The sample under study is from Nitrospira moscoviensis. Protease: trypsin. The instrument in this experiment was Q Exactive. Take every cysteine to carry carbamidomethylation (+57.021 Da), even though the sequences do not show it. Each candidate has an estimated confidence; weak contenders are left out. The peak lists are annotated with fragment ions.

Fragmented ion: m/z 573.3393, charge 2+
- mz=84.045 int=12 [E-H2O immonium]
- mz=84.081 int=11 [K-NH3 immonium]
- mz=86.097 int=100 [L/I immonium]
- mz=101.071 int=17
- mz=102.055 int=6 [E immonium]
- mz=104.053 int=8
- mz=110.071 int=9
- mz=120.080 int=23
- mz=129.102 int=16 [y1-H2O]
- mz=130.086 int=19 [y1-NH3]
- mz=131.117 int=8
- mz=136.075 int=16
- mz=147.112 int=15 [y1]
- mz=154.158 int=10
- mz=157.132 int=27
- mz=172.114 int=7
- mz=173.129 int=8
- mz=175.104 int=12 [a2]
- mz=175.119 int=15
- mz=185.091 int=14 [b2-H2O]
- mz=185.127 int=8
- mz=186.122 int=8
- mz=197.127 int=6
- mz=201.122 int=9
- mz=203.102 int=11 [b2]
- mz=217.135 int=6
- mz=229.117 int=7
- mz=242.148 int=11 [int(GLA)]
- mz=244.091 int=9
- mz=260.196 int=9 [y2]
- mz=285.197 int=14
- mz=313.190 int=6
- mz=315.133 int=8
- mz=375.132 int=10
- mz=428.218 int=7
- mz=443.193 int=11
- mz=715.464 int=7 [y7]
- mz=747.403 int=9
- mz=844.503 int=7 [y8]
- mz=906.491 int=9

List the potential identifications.
TTVETGLAIIK (confident, 99%)